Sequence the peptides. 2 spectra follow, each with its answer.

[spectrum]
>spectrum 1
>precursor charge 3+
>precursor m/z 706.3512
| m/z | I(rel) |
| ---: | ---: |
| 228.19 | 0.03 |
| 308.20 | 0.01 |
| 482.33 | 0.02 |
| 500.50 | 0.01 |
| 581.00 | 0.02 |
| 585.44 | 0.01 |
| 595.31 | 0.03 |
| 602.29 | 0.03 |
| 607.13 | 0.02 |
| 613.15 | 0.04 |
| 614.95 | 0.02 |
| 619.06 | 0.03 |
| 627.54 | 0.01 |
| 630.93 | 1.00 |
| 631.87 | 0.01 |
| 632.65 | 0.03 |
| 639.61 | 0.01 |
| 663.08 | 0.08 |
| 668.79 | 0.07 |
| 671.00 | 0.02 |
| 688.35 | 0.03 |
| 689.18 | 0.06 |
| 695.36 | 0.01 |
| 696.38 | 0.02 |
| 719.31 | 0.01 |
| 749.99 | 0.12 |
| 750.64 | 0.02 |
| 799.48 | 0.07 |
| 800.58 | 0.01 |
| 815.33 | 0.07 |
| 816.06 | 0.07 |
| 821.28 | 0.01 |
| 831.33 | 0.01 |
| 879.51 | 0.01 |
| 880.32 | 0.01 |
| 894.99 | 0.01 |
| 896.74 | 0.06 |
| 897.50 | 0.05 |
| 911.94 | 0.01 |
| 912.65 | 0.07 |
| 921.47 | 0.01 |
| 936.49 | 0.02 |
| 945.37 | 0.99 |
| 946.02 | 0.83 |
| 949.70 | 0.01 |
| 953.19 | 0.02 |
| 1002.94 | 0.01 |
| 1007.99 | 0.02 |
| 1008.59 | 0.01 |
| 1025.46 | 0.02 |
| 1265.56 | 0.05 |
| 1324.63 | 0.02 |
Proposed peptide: INPYMSSPC[+57.0215]HVELILSEK, secure
Elemental formula: C93H149N23O29S2; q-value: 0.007; Protein match: Os08g0530200 protein (Os08g0530200, Q6ZJ74); Taxon: Oryza sativa
Interpreted peaks: [(228.19, "b_2"), (602.29, "b_5-NH3"), (630.93, "y_16+++"), (668.79, "y_17+++"), (688.35, "b_6-H2O"), (689.18, "b_6-NH3"), (749.99, "y_13++"), (815.33, "y_14++"), (945.37, "y_16++")]

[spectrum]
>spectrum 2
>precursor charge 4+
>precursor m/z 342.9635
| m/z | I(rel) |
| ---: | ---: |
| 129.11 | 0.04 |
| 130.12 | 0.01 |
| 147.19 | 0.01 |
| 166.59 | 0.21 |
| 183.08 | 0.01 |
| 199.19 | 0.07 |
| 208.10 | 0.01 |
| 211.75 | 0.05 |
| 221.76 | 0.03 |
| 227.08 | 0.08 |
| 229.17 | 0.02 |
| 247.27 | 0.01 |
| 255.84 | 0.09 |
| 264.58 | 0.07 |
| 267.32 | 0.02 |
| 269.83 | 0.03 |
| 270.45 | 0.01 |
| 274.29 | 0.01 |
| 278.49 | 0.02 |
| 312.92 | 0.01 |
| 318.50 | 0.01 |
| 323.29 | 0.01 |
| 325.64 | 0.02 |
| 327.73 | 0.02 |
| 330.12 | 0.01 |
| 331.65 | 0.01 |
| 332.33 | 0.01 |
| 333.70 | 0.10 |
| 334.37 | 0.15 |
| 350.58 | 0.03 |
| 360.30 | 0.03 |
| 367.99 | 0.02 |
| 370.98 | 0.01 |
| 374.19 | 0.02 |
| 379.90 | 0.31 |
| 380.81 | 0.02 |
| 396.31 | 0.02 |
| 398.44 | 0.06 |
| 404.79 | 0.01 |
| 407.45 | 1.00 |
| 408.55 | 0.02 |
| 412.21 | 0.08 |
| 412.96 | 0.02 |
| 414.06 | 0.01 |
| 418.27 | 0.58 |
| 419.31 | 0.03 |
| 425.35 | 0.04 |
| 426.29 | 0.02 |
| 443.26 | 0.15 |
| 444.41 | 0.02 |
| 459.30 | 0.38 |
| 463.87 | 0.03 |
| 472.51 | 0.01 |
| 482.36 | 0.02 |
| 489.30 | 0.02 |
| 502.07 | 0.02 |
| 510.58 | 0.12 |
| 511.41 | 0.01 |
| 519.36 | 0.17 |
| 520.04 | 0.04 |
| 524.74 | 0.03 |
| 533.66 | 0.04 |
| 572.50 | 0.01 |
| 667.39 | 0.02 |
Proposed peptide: KVNTLIRPDGKK, probable
Elemental formula: C60H109N19O17; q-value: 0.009
Interpreted peaks: [(166.59, "y_3++"), (407.45, "y_7++"), (425.35, "b_4-H2O"), (443.26, "b_4"), (444.41, "b_4 isotope"), (463.87, "y_8++"), (510.58, "b_9-H2O++"), (519.36, "b_9++")]

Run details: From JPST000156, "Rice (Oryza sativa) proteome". Material from Oryza sativa was analysed. Sample details: material: undifferentiated cultured cells; extract: tryptic digest. Cleavage enzyme: trypsin. Which instrument? LTQ Orbitrap. Fragment m/z values are accurate only to about 0.5.